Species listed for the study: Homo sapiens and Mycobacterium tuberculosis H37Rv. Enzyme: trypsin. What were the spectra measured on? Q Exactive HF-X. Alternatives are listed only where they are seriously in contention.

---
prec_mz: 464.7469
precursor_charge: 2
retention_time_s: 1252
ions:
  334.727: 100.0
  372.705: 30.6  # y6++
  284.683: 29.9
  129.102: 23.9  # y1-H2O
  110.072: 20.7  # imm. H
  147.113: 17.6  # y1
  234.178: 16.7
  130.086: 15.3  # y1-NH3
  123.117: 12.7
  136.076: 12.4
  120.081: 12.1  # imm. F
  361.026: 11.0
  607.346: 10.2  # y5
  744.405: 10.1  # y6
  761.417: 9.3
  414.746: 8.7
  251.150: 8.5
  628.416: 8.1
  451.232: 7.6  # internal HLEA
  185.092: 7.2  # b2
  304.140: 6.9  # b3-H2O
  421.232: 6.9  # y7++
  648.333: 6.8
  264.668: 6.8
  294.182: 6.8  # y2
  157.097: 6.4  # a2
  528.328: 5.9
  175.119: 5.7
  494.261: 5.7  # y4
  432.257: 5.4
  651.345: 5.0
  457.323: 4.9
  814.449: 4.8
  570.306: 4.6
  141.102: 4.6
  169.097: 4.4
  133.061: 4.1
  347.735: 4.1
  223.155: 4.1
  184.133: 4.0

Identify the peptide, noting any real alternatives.
SPHLEAFK (confidence 0.99)

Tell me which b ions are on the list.
b2.

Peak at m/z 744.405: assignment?
The peak at m/z 744.405 comes from y6, that is, the last 6 residues (HLEAFK), charge 1+.

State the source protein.
Chaperone protein HtpG (htpG, P9WMJ7, Mycobacterium tuberculosis), residues 459 to 466.